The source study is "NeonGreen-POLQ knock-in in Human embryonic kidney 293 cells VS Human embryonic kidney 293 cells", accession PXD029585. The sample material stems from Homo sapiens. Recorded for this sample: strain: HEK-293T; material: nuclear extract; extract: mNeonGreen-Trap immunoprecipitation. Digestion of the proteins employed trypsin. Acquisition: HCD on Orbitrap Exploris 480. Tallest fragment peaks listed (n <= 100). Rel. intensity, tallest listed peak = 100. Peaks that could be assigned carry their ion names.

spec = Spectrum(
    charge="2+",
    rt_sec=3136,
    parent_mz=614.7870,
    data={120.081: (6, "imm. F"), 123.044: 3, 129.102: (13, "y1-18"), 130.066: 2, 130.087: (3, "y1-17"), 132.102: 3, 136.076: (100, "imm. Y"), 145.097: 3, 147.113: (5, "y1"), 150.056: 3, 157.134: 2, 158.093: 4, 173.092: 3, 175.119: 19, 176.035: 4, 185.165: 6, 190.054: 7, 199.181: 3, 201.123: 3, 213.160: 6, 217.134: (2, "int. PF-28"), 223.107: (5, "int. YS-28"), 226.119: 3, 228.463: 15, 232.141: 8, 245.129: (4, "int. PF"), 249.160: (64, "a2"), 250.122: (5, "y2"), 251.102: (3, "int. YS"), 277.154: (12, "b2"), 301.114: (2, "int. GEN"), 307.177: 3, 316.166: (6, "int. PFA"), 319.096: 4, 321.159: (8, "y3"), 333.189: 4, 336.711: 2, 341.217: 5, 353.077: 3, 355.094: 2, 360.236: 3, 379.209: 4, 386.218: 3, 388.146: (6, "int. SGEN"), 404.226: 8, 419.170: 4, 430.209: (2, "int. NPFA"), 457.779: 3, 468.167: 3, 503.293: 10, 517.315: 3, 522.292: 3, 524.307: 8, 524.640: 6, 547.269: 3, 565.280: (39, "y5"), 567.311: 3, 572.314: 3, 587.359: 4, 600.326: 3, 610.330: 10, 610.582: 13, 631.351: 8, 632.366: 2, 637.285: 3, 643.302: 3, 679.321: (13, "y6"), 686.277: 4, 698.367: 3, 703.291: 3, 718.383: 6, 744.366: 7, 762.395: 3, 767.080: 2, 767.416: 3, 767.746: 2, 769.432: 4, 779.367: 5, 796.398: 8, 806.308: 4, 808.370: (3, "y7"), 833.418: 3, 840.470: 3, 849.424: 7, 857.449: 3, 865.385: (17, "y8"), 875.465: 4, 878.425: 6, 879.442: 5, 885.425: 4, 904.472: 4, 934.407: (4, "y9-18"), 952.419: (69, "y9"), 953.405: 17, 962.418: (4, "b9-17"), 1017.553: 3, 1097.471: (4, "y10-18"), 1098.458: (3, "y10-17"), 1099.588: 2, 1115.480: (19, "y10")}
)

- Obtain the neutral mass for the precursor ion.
  1227.559 Da, i.e. (m/z − 1.00728) × 2.

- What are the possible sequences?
  IYSGENPFACK
Conf.: 0.99

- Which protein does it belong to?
  Zinc finger protein OZF (ZNF146, Q15072), residues 9 to 19.